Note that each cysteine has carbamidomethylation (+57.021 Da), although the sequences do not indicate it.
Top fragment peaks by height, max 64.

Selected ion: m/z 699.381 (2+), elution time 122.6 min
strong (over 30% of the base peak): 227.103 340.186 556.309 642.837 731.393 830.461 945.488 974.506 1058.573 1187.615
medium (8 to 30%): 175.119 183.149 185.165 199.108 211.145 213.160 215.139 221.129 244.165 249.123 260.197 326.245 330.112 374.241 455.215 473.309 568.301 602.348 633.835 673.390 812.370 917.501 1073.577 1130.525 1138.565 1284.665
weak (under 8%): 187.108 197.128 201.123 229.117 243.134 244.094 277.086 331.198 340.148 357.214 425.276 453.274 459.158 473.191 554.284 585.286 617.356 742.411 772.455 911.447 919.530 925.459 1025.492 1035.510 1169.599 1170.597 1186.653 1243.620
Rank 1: LPELDVEEVNIK, secure
Share of listed intensity explained: 67%; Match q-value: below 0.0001; Protein: Probable glycine dehydrogenase (decarboxylating) subunit 2 (gcvPB, O67740); Organism: Aquifex aeolicus; Precursor neutral mass: 1396.747 Da
Peaks accounted for:
183.149: a2
199.108: int PE-CO
201.123: int LD-CO
211.145: b2
215.139: int EL-CO
227.103: int PE
229.117: int LD
243.134: int EL
260.197: y2
340.186: b3
357.214: y3-NH3
374.241: y3
425.276: a4
453.274: b4
455.215: int PELD
473.191: int DVEE
473.309: y4
554.284: int PELDV
568.301: b5
602.348: y5
633.835: y11-H2O²⁺
642.837: y11²⁺
731.393: y6
830.461: y7
925.459: b8
945.488: y8
1058.573: y9
1138.565: b10
1169.599: y10-H2O
1170.597: y10-NH3
1187.615: y10
1284.665: y11

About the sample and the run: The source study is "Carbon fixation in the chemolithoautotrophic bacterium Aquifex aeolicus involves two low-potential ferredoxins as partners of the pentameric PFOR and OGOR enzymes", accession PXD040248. Source organism: Aquifex aeolicus. Recorded for this sample: strain: VF5; material: cells; medium: SME mineral medium with thiosulfate under H2/CO2; time: late exponential phase; extract: total protein extract (5% SDS), S-Trap digestion. The proteins underwent trypsin digestion. Instrument: Q Exactive; fragmentation: HCD.